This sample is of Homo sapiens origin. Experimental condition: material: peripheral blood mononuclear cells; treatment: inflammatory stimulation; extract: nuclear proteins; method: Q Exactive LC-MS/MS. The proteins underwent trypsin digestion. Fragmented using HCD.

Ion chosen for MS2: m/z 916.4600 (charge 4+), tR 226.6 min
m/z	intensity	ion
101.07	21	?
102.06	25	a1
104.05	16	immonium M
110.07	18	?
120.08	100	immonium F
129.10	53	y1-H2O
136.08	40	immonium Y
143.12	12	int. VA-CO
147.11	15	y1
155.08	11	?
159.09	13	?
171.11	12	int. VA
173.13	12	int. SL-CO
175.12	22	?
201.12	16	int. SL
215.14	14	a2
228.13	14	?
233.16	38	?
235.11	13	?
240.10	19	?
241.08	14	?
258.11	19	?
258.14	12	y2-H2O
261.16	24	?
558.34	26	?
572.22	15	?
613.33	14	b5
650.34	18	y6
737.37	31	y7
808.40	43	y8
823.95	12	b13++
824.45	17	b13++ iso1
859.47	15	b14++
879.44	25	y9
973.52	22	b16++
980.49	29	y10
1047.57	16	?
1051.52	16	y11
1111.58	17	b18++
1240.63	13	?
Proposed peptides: {"EIVRDIKEKLC(cam)YVALDFENEM(ox)ATAASSSSLEK": 0.90}
Backbone bonds with an ion: 12 of 31
Measured neutral mass: 3661.811 Da
Stretches of unproven order: E1-D5, I6-V13, L15-D16, F17-E18, N19-M21, S27-E31